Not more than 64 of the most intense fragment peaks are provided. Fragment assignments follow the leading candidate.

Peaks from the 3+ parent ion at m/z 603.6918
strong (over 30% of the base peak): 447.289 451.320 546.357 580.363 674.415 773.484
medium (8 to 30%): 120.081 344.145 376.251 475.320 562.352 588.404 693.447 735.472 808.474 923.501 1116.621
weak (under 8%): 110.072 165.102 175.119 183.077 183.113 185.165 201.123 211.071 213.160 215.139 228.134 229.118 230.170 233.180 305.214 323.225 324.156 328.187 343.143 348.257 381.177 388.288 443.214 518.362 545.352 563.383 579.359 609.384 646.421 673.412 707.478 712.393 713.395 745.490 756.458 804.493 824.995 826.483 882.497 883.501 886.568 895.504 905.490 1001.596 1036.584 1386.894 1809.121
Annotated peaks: 451.320 y1 +K[+304.2071]; 580.363 y2 +E; 693.447 y3 +I; 808.474 y4 +D; 923.501 y5 +D; 1036.584 y6 +L; 376.251 b1 +[+304.2071]-A; 447.289 b2 +A; 546.357 b3 +V; 674.415 b4 +Q; 773.484 b5 +V; 886.568 b6 +L; 1001.596 b7 +D; 1116.621 b8 +D; 562.352 y2-H2O; 905.490 y5-H2O; 756.458 b5-NH3; 348.257 a1; 518.362 a3; 646.421 a4; 745.490 a5; 185.165 internal-VL-CO; 201.123 internal-LD-CO; 213.160 internal-VL; 228.134 internal-VQ; 229.118 internal-LD; 328.187 internal-VLD; 344.145 internal-LDD; 443.214 internal-VLDD; 305.214 whole tag
Top hit: [+304.2071]-AAVQVLDDIEK[+304.2071]
Estimated confidence: 99%
Other candidates: -
Elemental formula: C68[13C]14H139N15[15N]4O25; Error: -0.3 ppm; Share of listed intensity explained: 76%; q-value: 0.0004; Protein: Methylmalonyl-CoA mutase, mitochondrial (MUT, A0A9F2R2I6); Location: 729-739; Organism: Python bivittatus; Order taken from the database: none

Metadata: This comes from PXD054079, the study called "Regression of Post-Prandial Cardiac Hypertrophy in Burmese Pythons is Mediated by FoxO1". Source species: Python bivittatus. The sample: material: heart ventricle tissue; mixed: pooled feeding timepoints (TMT multiplex). Enzymatic digestion was performed using trypsin. Instrument: Q Exactive HF-X. Processing: isotope clusters collapsed and converted to charge 1; other peaks left as measured.